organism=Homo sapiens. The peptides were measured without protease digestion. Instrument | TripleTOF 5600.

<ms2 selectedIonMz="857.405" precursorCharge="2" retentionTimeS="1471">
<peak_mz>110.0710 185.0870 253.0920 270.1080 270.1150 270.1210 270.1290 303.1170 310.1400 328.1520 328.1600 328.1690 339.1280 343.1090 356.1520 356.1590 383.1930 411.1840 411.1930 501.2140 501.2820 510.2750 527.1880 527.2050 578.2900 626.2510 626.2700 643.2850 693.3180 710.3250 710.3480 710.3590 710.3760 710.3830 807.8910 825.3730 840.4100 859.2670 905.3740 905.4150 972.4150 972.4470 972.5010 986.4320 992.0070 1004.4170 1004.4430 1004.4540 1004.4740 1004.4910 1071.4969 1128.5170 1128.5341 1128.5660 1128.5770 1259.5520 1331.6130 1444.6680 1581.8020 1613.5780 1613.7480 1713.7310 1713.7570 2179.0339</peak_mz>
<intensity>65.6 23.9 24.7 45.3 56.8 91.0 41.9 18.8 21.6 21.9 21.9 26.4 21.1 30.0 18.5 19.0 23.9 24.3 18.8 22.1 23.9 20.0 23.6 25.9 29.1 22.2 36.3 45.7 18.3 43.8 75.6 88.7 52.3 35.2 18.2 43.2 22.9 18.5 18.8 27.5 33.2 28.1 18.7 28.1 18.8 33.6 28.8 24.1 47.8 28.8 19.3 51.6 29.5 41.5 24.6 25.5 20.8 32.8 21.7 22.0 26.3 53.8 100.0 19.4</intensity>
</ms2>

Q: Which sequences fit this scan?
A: VPSGNMGVFDPTEIHN (0.99)

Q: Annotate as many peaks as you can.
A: Imm-H (110.07); y2-17 (253.09); y2 (270.12); internal GNM (303.12); internal PTE-18 (310.14); internal PTE (328.15); internal PSGN (356.16); y3 (383.19); internal PTEIH (578.29); b7-17 (626.25); b7 (643.29); y6-17 (693.32); y6 (710.35); y7 (825.37); y8 (972.45); b10-18 (986.43); b10 (1004.45); y9 (1071.50); y10 (1128.53); y11 (1259.55); b13 (1331.61); b14 (1444.67)

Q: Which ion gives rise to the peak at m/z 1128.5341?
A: m/z: 1128.5341 | Ion: y10 | Description: the last 10 residues (GVFDPTEIHN), charge 1+

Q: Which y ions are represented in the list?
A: y2, y3, y6, y7, y8, y9, y10 and y11.